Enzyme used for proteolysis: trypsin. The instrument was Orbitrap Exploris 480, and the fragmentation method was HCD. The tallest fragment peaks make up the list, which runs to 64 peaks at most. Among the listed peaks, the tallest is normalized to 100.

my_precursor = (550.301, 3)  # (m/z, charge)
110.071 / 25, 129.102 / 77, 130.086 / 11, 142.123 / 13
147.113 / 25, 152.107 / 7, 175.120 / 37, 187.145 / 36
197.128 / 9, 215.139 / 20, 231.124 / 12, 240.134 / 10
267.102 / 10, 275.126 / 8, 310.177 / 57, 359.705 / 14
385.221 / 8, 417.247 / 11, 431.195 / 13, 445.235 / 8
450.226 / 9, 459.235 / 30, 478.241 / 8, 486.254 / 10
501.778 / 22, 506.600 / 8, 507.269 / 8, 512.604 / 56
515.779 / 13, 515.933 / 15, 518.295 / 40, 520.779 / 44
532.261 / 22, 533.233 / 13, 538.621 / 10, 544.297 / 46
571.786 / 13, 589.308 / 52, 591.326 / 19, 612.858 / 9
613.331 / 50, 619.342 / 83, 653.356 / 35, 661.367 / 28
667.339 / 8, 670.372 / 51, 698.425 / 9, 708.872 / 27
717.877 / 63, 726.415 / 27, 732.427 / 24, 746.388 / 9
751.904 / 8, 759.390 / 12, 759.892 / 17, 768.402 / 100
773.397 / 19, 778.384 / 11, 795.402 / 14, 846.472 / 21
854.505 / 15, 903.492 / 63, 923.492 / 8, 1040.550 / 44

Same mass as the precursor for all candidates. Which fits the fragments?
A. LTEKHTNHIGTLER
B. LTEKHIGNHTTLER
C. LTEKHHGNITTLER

Choice C, LTEKHHGNITTLER. Matched b and y ions per candidate: 10 for A, 13 for B and 17 for C.

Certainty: confident
Identified fragments: 768.402 -> y13^2; 619.342 -> y5; 717.877 -> y12^2; 903.492 -> y8; 310.177 -> y5^2; 512.604 -> y13^3; 589.308 -> y10^2; 544.297 -> precursor-18^3; 1040.550 -> y9; 520.779 -> y9^2; 518.295 -> y4; 175.120 -> y1; 187.145 -> a2; 653.356 -> y11^2; 459.235 -> b8^2; 708.872 -> y12-18^2; 110.071 -> H immonium; 732.427 -> y6; 532.261 -> internal EKHH; 846.472 -> y7; 215.139 -> b2; 591.326 -> b5-18; 759.892 -> y13-17^2; 515.779 -> b9^2; 759.390 -> y13-18^2; 417.247 -> y3; 450.226 -> b8-18^2; 197.128 -> b2-18; 507.269 -> b9-17^2; 275.126 -> internal HH